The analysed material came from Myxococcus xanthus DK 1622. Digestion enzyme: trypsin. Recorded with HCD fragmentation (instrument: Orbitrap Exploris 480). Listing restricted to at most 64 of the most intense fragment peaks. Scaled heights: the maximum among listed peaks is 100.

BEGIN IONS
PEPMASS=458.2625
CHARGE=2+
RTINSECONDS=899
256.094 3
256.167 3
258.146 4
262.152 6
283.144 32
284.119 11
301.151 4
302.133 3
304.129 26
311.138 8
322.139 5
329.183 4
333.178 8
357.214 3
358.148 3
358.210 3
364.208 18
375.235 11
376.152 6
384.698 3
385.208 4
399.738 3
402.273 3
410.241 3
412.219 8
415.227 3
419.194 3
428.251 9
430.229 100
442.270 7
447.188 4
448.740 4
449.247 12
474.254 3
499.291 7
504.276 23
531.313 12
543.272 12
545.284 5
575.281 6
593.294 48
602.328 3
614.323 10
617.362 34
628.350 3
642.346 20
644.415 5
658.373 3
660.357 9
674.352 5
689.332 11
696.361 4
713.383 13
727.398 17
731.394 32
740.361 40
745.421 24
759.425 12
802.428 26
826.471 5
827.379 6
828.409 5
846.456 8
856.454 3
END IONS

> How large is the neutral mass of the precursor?
Neutral mass = 2 × (m/z − 1.00728) = 914.510 Da.

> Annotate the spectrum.
531.313 -> y5; 660.357 -> y6 +E; 731.394 -> y7 +A; 802.428 -> y8 +A; 256.167 -> b3 +LAA; 385.208 -> b4 +E; 727.398 -> b7 +KVD; 364.208 -> b7 2+; 826.471 -> b8 +V; 642.346 -> y6-H2O; 713.383 -> y7-H2O; 357.214 -> a4; 329.183 -> internal AEK; 428.251 -> internal AEKV

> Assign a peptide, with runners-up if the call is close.
LAAEKVDVA (0.99)